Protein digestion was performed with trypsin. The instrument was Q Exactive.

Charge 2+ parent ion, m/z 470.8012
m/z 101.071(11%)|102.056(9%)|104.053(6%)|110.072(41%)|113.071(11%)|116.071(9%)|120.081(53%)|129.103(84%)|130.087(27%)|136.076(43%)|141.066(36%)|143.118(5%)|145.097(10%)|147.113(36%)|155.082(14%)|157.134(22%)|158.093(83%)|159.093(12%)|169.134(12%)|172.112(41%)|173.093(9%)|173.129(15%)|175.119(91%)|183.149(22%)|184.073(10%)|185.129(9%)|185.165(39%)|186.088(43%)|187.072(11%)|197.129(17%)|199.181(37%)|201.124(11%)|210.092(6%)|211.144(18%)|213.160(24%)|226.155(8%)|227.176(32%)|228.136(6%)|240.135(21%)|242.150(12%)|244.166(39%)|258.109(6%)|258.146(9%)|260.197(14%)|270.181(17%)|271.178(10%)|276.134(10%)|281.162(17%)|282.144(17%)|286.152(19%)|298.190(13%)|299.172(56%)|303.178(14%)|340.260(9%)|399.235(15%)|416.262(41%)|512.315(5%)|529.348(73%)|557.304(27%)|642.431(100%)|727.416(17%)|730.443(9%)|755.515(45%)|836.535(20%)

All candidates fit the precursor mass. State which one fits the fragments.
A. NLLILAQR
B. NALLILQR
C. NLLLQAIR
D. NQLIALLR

NALLILQR, candidate B.

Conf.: 99%
Labelled peaks: Imm-Q = 101.071, a2 = 158.093, y1 = 175.119, b2 = 186.088, a3 = 271.178, b3-18 = 281.162, b3-17 = 282.144, y2-17 = 286.152, b3 = 299.172, y2 = 303.178, int(LLI) = 340.260, y3-17 = 399.235, y3 = 416.262, y4-17 = 512.315, y4 = 529.348, y5 = 642.431, y6 = 755.515